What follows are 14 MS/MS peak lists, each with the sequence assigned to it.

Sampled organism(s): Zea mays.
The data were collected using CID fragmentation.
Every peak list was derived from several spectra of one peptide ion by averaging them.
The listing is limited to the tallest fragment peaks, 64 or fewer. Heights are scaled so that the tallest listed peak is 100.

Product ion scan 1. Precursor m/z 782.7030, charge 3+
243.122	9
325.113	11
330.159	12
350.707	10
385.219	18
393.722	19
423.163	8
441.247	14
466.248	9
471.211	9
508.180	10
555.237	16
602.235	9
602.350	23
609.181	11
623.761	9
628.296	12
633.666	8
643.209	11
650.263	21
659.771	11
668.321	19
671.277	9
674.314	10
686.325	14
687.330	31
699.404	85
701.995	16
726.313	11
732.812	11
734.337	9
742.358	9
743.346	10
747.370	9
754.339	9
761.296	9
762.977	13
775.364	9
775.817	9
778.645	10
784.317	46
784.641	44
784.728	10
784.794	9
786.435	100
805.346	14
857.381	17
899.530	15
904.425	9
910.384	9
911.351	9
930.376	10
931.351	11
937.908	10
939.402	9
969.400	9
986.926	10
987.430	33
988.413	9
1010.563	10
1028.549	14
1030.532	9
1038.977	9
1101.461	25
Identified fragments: [(602.350, "y5"), (699.404, "y6 +P"), (786.435, "y7 +S"), (393.722, "y7^2+"), (899.530, "y8 +I"), (1028.549, "y9 +E"), (686.325, "b7"), (743.346, "b8 +G"), (555.237, "b6-H2O"), (668.321, "b7-H2O"), (969.400, "b10-H2O"), (330.159, "int EIS")]
Sequences that fit:
1. LASDEGLGN[+0.9840]EDSEEISPQVTVR [0.90]
Residues the ladder does not order: L1-L7, N9-E13, Q18-R22

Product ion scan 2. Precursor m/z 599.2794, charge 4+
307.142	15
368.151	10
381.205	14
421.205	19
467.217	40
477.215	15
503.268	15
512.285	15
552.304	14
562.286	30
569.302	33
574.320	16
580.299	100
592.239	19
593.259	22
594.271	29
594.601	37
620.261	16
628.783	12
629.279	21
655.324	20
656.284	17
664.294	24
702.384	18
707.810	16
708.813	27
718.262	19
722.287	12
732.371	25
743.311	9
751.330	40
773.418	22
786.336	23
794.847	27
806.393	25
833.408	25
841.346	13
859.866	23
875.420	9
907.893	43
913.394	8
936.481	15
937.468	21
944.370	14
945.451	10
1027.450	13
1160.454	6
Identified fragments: [(381.205, "y3 +FSK"), (655.324, "y5 +HH"), (913.394, "y7 +EE"), (1027.450, "y8 +N"), (628.783, "y10^2+ +TQ"), (664.294, "y11^2+ +A"), (707.810, "y12^2+ +S"), (751.330, "y13^2+ +S"), (794.847, "y14^2+ +S"), (907.893, "y16^2+ +PE"), (368.151, "b3 +HTE"), (467.217, "b4 +V"), (580.299, "b5 +L"), (806.393, "b7 +PE"), (620.261, "y10-NH3^2+"), (786.336, "y14-NH3^2+"), (562.286, "b5-H2O"), (875.420, "b8-H2O"), (552.304, "a5")]
Sequences that fit:
1. HTEVLPESSSATQNEEHHFSK [0.99]
Residues the ladder does not order: H1-E3, P6-E7, T12-Q13, F19-K21

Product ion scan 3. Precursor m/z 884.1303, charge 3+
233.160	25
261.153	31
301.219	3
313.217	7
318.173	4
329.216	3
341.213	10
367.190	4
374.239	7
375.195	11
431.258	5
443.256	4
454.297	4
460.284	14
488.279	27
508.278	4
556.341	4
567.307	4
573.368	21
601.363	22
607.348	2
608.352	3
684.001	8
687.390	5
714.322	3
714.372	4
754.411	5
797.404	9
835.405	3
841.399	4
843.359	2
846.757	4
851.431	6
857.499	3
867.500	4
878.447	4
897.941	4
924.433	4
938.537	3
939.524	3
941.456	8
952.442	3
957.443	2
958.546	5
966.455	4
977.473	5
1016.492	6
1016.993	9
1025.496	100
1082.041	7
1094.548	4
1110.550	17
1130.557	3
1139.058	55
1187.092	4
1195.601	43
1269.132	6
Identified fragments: [(367.190, "y3 +YGK"), (567.307, "y5 +SL"), (714.372, "y6 +F"), (851.431, "y7 +H"), (966.455, "y8 +D"), (1094.548, "y9 +K"), (841.399, "y14^2+"), (897.941, "y15^2+ +L"), (941.456, "y16^2+ +S"), (1025.496, "y18^2+ +PA"), (1082.041, "y19^2+ +L"), (1110.550, "y20^2+ +G"), (1139.058, "y21^2+ +G"), (1195.601, "y22^2+ +I"), (797.404, "y22^3+"), (1269.132, "y23^2+ +F"), (261.153, "b2 +IF"), (374.239, "b3 +I"), (431.258, "b4 +G"), (488.279, "b5 +G"), (601.363, "b6 +L"), (1016.492, "y18-H2O^2+"), (1187.092, "y22-NH3^2+"), (233.160, "a2"), (460.284, "a5"), (573.368, "a6"), (878.447, "parent-NH3^3+"), (318.173, "int FIG"), (341.213, "int IGGL"), (375.195, "int FIGG"), (1016.993, "y18-H2O^2+ M+1")]
Sequences that fit:
1. IFIGGLPASLTEDELKDHFSLYGK [0.99]
Residues the ladder does not order: P7-A8, T11-L15, S20-L21, Y22-K24

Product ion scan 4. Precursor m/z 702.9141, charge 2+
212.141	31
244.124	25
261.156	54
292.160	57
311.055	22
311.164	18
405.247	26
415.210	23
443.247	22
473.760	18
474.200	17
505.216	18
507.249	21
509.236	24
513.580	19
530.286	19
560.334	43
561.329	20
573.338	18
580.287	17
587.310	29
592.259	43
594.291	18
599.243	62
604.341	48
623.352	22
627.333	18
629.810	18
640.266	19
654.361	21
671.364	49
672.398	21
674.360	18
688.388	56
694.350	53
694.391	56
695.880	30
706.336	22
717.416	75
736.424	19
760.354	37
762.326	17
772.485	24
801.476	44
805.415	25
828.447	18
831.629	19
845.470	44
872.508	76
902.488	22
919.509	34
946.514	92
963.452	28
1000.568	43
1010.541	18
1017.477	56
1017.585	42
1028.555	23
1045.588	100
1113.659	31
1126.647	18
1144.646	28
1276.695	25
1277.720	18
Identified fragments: [(261.156, "y2 +NK"), (560.334, "y5 +TVV"), (688.388, "y6 +Q"), (801.476, "y7 +L"), (872.508, "y8 +A"), (1000.568, "y9 +Q"), (1113.659, "y10 +I"), (1276.695, "y11 +Y"), (292.160, "b2 +KY"), (405.247, "b3 +I"), (604.341, "b5 +QA"), (717.416, "b6 +L"), (845.470, "b7 +Q"), (946.514, "b8 +T"), (473.760, "b8^2+"), (1045.588, "b9 +V"), (1144.646, "b10 +V"), (244.124, "y2-NH3"), (671.364, "y6-NH3"), (587.310, "b5-NH3"), (828.447, "b7-NH3"), (1028.555, "b9-NH3"), (1126.647, "b10-H2O"), (1017.585, "a9"), (694.391, "parent-NH3^2+"), (561.329, "y5 M+1"), (1277.720, "y11 M+1")]
Sequences that fit:
1. KYIQALQTVVNK [0.99]
Residues the ladder does not order: N11-K12

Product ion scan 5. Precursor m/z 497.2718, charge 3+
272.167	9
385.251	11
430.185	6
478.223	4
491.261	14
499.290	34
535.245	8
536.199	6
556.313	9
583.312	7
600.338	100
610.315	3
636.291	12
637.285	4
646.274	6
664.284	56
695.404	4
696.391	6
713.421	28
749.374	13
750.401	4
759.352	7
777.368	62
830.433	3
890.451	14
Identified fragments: [(272.167, "y2 +PR"), (385.251, "y3 +L"), (499.290, "y4 +N"), (600.338, "y5 +T"), (713.421, "y6 +L"), (478.223, "b4"), (535.245, "b5 +G"), (664.284, "b6 +E"), (777.368, "b7 +L"), (890.451, "b8 +L"), (583.312, "y5-NH3"), (695.404, "y6-H2O"), (696.391, "y6-NH3"), (646.274, "b6-H2O"), (759.352, "b7-H2O"), (636.291, "a6"), (749.374, "a7"), (491.261, "parent-H2O^3+"), (637.285, "a6 M+1")]
Sequences that fit:
1. KDSFGELLTNLPR [0.99]
Residues the ladder does not order: K1-F4, P12-R13

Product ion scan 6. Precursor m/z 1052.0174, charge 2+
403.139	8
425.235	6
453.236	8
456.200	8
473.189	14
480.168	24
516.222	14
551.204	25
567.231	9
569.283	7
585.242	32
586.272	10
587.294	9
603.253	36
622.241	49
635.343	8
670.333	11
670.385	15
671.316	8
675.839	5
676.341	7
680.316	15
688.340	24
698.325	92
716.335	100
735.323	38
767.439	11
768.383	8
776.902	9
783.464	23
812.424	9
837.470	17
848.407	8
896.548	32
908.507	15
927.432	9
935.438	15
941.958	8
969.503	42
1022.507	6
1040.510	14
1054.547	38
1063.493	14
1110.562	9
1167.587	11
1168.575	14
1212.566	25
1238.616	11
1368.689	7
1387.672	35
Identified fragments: [(480.168, "y5"), (551.204, "y6 +A"), (622.241, "y7 +A"), (735.323, "y8 +I"), (848.407, "y9 +I"), (935.438, "y10 +S"), (1063.493, "y11 +Q"), (1387.672, "y14 +PNL"), (516.222, "b5"), (603.253, "b6 +S"), (716.335, "b7 +I"), (927.432, "b9 +PN"), (1040.510, "b10 +L"), (1168.575, "b11 +Q"), (1368.689, "b13 +SI"), (585.242, "b6-H2O"), (698.325, "b7-H2O"), (1022.507, "b10-H2O"), (688.340, "a7"), (403.139, "int ESAD"), (453.236, "int PNLQ")]
Sequences that fit:
1. IESADSIPNLQSIIAASDGAM [0.99]
Residues the ladder does not order: I1-D5, P8-N9, S17-M21

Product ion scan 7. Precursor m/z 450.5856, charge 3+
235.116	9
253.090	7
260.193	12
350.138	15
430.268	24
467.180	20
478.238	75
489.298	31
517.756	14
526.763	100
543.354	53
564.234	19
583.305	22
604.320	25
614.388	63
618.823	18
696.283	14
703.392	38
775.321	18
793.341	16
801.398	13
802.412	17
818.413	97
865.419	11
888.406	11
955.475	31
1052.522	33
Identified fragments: [(260.193, "y2 +LK"), (489.298, "y5 +AGT"), (604.320, "y6 +D"), (703.392, "y7 +V"), (818.413, "y8 +D"), (955.475, "y9 +H"), (478.238, "y9^2+"), (1052.522, "y10 +P"), (526.763, "y10^2+"), (583.305, "y11^2+ +L"), (618.823, "y12^2+ +A"), (517.756, "y10-H2O^2+"), (235.116, "int PH"), (253.090, "int HD"), (350.138, "int PHD"), (467.180, "int HDVD"), (564.234, "int PHDVD")]
Sequences that fit:
1. LALPHDVDAGTLK [0.99]
Residues the ladder does not order: A9-T11, L12-K13

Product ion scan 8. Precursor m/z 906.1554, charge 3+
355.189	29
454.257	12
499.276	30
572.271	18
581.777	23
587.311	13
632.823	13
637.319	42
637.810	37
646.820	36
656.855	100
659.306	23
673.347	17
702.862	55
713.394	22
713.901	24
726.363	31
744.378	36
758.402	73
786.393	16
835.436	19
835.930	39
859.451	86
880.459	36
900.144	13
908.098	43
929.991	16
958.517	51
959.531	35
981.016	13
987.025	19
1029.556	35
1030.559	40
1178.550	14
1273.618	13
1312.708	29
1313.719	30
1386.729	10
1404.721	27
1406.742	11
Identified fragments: [(758.402, "y7"), (859.451, "y8 +T"), (958.517, "y9 +V"), (1029.556, "y10 +A"), (1312.708, "y13 +PSV"), (656.855, "y13^2+"), (713.394, "y14^2+ +L"), (987.025, "y19^2+"), (499.276, "b6"), (673.347, "b8 +SS"), (744.378, "b9 +A"), (1178.550, "b13"), (1404.721, "b15 +LL"), (929.991, "y18-NH3^2+"), (726.363, "b9-H2O"), (1273.618, "b14-H2O"), (900.144, "parent-H2O^3+"), (355.189, "int PSVA"), (454.257, "int PSVAV"), (713.901, "y14^2+ M+1"), (959.531, "y9 M+1"), (1030.559, "y10 M+1"), (1313.719, "y13 M+1")]
Sequences that fit:
1. IAAATASSAPYSSLLPSVAVTPVAQSTR [0.90]
Residues the ladder does not order: I1-A6, P10-S13, P16-V18, P22-R28

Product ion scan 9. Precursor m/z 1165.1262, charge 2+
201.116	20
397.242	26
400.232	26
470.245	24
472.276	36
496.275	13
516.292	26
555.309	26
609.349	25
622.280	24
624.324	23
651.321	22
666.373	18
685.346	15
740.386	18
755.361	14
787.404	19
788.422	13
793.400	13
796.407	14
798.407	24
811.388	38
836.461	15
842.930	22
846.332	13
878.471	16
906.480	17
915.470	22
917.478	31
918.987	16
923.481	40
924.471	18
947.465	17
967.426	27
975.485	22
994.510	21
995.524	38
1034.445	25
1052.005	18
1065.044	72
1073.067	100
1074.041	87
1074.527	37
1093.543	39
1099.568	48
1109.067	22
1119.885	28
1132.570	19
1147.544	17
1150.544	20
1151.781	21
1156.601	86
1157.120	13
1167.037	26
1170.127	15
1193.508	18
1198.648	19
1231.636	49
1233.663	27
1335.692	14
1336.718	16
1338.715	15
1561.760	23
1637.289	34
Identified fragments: [(472.276, "y4"), (915.470, "y8"), (1099.568, "y10 +LA"), (1198.648, "y11 +V"), (1335.692, "y12 +H"), (917.478, "y16^2+"), (1073.067, "y19^2+ +PVD"), (496.275, "b5"), (609.349, "b6 +L"), (923.481, "b8 +QW"), (994.510, "b9 +A"), (906.480, "b8-NH3"), (1156.601, "parent-NH3^2+"), (924.471, "b8 M+1"), (1157.120, "parent-NH3^2+ M+1")]
Sequences that fit:
1. LAPVDLQWAHVLAEGWASPLR [0.90]
Residues the ladder does not order: L1-A2, P3-D5, Q7-W8, L12-A13, E14-A17, S18-R21

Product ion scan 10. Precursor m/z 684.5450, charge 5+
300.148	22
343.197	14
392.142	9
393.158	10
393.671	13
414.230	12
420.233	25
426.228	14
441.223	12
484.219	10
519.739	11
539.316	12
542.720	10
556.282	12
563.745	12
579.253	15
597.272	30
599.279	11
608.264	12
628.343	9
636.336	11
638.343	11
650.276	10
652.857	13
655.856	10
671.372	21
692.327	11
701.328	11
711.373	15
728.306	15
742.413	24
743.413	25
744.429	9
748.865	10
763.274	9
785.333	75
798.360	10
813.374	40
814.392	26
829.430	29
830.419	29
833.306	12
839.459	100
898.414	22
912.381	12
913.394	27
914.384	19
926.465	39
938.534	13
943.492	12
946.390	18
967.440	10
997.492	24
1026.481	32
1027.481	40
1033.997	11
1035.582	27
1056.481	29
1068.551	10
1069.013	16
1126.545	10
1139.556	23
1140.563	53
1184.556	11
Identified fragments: [(671.372, "y6"), (742.413, "y7 +A"), (839.459, "y8 +P"), (420.233, "y8^2+"), (938.534, "y9 +V"), (1035.582, "y10 +P"), (652.857, "y13^2+ +PTA"), (1069.013, "y21^2+"), (597.272, "b6"), (728.306, "b7 +M"), (785.333, "b8 +G"), (898.414, "b9 +L"), (1056.481, "b11 +SA"), (579.253, "b6-H2O"), (967.440, "b10-H2O"), (484.219, "b10-H2O^2+"), (519.739, "b11-H2O^2+"), (300.148, "int LAD")]
Sequences that fit:
1. HFPAGSMGLSALLADADDHHAPTAPVPAAARPEK [0.90]
Residues the ladder does not order: H1-S6, S10-A11, A14-A21, P22-A24, A29-K34

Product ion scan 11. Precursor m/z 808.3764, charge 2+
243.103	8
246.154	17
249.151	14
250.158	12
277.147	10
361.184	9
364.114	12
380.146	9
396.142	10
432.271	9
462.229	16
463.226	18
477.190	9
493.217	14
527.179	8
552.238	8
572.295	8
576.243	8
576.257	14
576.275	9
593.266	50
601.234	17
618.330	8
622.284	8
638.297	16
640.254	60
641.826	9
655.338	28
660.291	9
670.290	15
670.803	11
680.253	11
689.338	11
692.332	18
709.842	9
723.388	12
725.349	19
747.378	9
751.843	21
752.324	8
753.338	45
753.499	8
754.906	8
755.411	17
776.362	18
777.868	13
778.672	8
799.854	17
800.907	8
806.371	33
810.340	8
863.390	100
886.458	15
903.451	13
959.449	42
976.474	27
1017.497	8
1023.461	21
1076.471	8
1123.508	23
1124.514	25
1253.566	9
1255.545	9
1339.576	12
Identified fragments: [(246.154, "y2 +AR"), (361.184, "y3 +D"), (462.229, "y4 +T"), (593.266, "y5 +M"), (692.332, "y6 +V"), (806.371, "y7 +N"), (863.390, "y8 +G"), (976.474, "y9 +I"), (1123.508, "y10 +M[+15.9949]"), (1339.576, "y12 +SE"), (670.290, "y12^2+"), (751.843, "y13^2+ +Y"), (277.147, "b2 +IY"), (493.217, "b4 +SE"), (640.254, "b5 +M[+15.9949]"), (753.338, "b6 +I"), (810.340, "b7 +G"), (1023.461, "b9 +NV"), (1255.545, "b11 +MT"), (576.243, "y5-NH3"), (959.449, "y9-NH3"), (638.297, "y12-CH4SO^2+"), (576.257, "b5-CH4SO"), (689.338, "b6-CH4SO"), (249.151, "a2"), (725.349, "a6"), (776.362, "parent-CH4SO^2+"), (799.854, "parent-NH3^2+"), (364.114, "int SEM[+15.9949]"), (380.146, "int YSE"), (477.190, "int SEM[+15.9949]I"), (527.179, "int YSEM[+15.9949]"), (670.803, "y12^2+ M+1"), (1124.514, "y10 M+1")]
Sequences that fit:
1. IYSEM[+15.9949]IGNVMTDAR [0.99]
Residues the ladder does not order: S3-E4, A13-R14

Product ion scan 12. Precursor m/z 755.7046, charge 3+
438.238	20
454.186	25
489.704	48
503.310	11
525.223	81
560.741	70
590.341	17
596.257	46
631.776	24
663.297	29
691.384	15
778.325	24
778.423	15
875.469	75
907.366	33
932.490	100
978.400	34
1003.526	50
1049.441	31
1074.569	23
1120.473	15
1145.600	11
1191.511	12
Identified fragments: [(503.310, "y5"), (590.341, "y6 +S"), (691.384, "y7 +T"), (778.423, "y8 +S"), (875.469, "y9 +P"), (438.238, "y9^2+"), (932.490, "y10 +G"), (1003.526, "y11 +A"), (1074.569, "y12 +A"), (1145.600, "y13 +A"), (663.297, "b6"), (778.325, "b7 +D"), (907.366, "b8 +E"), (454.186, "b8^2+"), (978.400, "b9 +A"), (489.704, "b9^2+"), (1049.441, "b10 +A"), (525.223, "b10^2+"), (1120.473, "b11 +A"), (560.741, "b11^2+"), (1191.511, "b12 +A"), (596.257, "b12^2+"), (631.776, "b13^2+ +A")]
Sequences that fit:
1. HEPEGIDEAAAAAAGPSTSGLVSK [0.99]
Residues the ladder does not order: H1-I6, G20-K24

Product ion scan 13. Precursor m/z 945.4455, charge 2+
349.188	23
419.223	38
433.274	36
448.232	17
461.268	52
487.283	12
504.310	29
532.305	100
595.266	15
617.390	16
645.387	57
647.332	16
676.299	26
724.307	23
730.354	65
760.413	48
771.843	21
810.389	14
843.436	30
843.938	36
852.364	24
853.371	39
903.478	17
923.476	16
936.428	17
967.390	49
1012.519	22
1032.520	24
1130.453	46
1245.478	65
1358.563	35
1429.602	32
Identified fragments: [(448.232, "y4"), (595.266, "y5 +M[+15.9949]"), (724.307, "y6 +E"), (852.364, "y7 +Q"), (967.390, "y8 +D"), (1130.453, "y9 +Y"), (1245.478, "y10 +D"), (1358.563, "y11 +L"), (1429.602, "y12 +A"), (771.843, "y13^2+ +I"), (853.371, "y14^2+ +Y"), (461.268, "b4"), (532.305, "b5 +A"), (645.387, "b6 +L"), (760.413, "b7 +D"), (923.476, "b8 +Y"), (433.274, "a4"), (504.310, "a5"), (617.390, "a6"), (936.428, "parent-H2O^2+"), (419.223, "int AYIA")]
Sequences that fit:
1. LAYIALDYDQEM[+15.9949]ETAK [0.99]
Residues the ladder does not order: L1-A2, E13-K16

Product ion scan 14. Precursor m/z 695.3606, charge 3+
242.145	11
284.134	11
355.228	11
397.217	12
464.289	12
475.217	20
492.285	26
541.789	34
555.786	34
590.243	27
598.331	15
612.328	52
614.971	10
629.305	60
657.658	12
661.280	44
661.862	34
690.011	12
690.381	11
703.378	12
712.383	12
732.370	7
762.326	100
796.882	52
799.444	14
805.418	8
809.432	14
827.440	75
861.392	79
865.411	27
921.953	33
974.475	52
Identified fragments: [(475.217, "y4"), (590.243, "y5 +D"), (661.280, "y6 +A"), (762.326, "y7 +T"), (861.392, "y8 +V"), (974.475, "y9 +L"), (629.305, "y11^2+ +PW"), (796.882, "y14^2+ +PTH"), (865.411, "y15^2+ +H"), (921.953, "y16^2+ +L"), (614.971, "y16^3+"), (657.658, "y17^3+ +Q"), (242.145, "b2 +IQ"), (355.228, "b3 +L"), (492.285, "b4 +H"), (690.381, "b6 +PT"), (827.440, "b7 +H"), (555.786, "b9^2+ +PW"), (612.328, "b10^2+ +L"), (661.862, "b11^2+ +V"), (712.383, "b12^2+ +T"), (805.418, "b14^2+ +AD"), (809.432, "b7-H2O"), (703.378, "b12-H2O^2+"), (464.289, "a4"), (799.444, "a7"), (284.134, "int PW"), (397.217, "int PWL"), (732.370, "int PTHPWL")]
Sequences that fit:
1. IQLHPTHPWLVTADANDR [0.99]
Residues the ladder does not order: P5-T6, P8-W9, A15-R18